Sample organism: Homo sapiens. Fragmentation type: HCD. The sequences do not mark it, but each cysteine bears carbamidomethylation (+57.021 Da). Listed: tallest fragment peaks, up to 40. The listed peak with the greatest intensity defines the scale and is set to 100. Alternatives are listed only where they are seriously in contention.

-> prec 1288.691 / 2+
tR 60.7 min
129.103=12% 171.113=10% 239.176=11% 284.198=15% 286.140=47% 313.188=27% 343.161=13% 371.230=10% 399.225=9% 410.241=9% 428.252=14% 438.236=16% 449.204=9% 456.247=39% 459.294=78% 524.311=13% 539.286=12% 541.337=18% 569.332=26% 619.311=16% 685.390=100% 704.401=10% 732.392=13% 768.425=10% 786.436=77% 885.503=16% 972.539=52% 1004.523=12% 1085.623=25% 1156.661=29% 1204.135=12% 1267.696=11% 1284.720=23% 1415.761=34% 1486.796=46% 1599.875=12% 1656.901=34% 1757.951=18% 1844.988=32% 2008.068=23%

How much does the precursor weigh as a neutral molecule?
The value is 2575.367 Da, the product of (m/z − 1.00728) and 2.

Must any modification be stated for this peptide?
Negative.

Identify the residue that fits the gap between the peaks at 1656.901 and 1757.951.
That is a gap of 101.050, so it matches threonine (T) (residue mass 101.048).

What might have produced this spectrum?
GIIGDIYSTGLAMQALSVTPEPSKK (99%)

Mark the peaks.
459.294 y4, 685.390 y6, 786.436 y7, 885.503 y8, 972.539 y9, 1085.623 y10, 1156.661 y11, 1284.720 y12, 1415.761 y13, 1486.796 y14, 1599.875 y15, 1656.901 y16, 1757.951 y17, 1844.988 y18, 1004.523 y19++, 171.113 b2, 284.198 b3, 456.247 b5, 569.332 b6, 732.392 b7, 129.103 y1-H2O, 768.425 y7-H2O, 1267.696 y12-NH3, 438.236 b5-H2O, 428.252 a5, 541.337 a6, 704.401 a7, 286.140 internal-IGD, 313.188 internal-QAL, 371.230 internal-ALSV, 399.225 internal-IIGD, 449.204 internal-GDIY, 539.286 internal-PEPSK

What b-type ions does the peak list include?
b2, b3, b5, b6 and b7.

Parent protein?
Cobalamin binding intrinsic factor (CBLIF, P27352), residues 218 to 242.

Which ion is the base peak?
m/z 685.390 is assigned as y6, that is, the last 6 residues (PEPSKK), charge 1+.

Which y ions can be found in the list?
y4, y6, y7, y8, y9, y10, y11, y12, y13, y14, y15, y16, y17, y18 and y19.